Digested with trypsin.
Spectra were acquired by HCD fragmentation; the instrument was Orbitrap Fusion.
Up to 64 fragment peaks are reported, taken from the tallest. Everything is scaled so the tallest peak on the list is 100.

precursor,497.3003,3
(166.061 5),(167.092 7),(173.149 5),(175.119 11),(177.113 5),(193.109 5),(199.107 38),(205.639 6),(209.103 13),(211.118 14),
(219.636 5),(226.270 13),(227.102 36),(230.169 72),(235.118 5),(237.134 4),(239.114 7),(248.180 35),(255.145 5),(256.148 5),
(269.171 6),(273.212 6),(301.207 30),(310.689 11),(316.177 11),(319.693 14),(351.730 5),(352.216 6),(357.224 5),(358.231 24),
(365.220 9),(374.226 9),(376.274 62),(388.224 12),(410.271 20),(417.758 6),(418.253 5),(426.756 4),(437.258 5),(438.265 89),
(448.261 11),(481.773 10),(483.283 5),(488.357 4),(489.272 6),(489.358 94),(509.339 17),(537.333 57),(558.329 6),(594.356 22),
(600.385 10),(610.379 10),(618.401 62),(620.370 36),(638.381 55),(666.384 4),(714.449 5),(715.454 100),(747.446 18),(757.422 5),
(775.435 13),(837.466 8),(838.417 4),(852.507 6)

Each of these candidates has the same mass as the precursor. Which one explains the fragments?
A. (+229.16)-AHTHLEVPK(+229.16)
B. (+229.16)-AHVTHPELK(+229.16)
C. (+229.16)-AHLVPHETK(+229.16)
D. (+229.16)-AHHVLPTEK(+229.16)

B

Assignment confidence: high
Labelled peaks:
* 199.107 = PE-CO internal
* 211.118 = TH-CO internal
* 219.636 = b2++
* 227.102 = PE internal
* 230.169 = intact tag
* 235.118 = HP internal
* 237.134 = HV internal
* 239.114 = TH internal
* 269.171 = b3++
* 273.212 = a1
* 301.207 = b1
* 310.689 = b4-H2O++
* 319.693 = b4++
* 358.231 = y4++
* 376.274 = y1
* 388.224 = b5++
* 410.271 = a2
* 417.758 = y5-H2O++
* 426.756 = y5++
* 438.265 = b2
* 489.358 = y2
* 509.339 = a3
* 537.333 = b3
* 600.385 = y3-H2O
* 618.401 = y3
* 620.370 = b4-H2O
* 638.381 = b4
* 715.454 = y4
* 747.446 = a5
* 757.422 = b5-H2O
* 775.435 = b5
* 852.507 = y5